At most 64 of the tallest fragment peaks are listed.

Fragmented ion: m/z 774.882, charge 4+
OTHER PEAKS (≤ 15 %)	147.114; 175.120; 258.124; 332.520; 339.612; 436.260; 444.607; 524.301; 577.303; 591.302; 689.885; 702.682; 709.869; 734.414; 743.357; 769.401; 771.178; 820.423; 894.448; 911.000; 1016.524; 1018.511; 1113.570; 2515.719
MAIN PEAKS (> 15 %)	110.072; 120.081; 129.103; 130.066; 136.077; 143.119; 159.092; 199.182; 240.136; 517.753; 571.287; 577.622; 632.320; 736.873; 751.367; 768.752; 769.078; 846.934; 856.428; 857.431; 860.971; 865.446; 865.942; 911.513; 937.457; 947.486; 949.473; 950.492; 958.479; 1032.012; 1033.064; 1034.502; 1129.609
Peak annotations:
y1 147.11
y4 436.26
y7 751.37
y8 937.46
y9 1034.50
y9++ 517.75
b12++ 709.87
b15++ 865.45
b15+++ 577.30
b16++ 958.48
b17++ 1032.01
y1-H2O 129.10
b2-H2O 240.14
b15-H2O++ 856.43
b16-H2O++ 949.47
immonium H 110.07
immonium F 120.08
immonium Y 136.08
immonium W 159.09
b15++ isotope 865.94
Matches:
1) EKSPYLLQHAHNPVDWFPWGEEAFAK: 0.90
Calculated monoisotopic mass: 3095.4930 Da; Cleavages seen: 8 of 25; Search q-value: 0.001; Measured neutral mass: 3095.499 Da; Residues whose order the peaks leave open: E1-N12, P13-D15, G20-E22, A23-A25

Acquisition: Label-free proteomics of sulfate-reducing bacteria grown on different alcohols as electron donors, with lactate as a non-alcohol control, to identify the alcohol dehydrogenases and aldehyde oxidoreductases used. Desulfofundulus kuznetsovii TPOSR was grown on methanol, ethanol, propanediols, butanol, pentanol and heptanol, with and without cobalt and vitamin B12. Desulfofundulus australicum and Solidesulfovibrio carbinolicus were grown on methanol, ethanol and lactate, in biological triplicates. Conditions of this sample: material: cells; genotype: wild type; treatment: electron donor: methanol; dose: 20 mM; medium: sulfate basal medium with cobalt and vitamin B12; time: mid-exponential phase. The digest was prepared with trypsin. Recorded with HCD fragmentation (instrument: Orbitrap Exploris 480).